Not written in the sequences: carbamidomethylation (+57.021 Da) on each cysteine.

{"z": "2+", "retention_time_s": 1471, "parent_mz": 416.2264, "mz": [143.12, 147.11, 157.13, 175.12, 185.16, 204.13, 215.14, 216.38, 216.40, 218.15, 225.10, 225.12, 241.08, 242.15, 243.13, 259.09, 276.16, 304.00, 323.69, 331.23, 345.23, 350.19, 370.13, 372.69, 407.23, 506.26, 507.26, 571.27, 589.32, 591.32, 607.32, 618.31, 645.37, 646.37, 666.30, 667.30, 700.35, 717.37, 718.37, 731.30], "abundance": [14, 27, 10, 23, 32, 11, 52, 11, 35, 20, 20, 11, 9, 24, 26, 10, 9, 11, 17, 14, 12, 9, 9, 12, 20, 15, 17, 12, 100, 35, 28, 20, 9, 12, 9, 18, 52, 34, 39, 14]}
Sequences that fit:
* LEEELAK - 95%
Mods: none
Chemical formula: C36H62N8O14
Monoisotopic mass: 830.4385 Da
Mass error: -0.4 ppm
Intensity explained: 39%
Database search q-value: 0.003
Neutral mass: 830.438 Da
Stretches of unproven order: none
Peaks accounted for: 589.32 y5, 215.14 a2, 700.35 y6-H2O, 718.37 y6, 147.11 y1, 243.13 b2, 218.15 y2, 331.23 y3, 225.12 b2-H2O

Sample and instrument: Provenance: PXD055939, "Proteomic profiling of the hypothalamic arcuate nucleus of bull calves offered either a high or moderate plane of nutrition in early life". Organism of origin: Bos taurus. Sample details: material: hypothalamic arcuate nucleus. The protein sample was treated with trypsin for digestion. Which instrument and fragmentation? Q Exactive HF and HCD.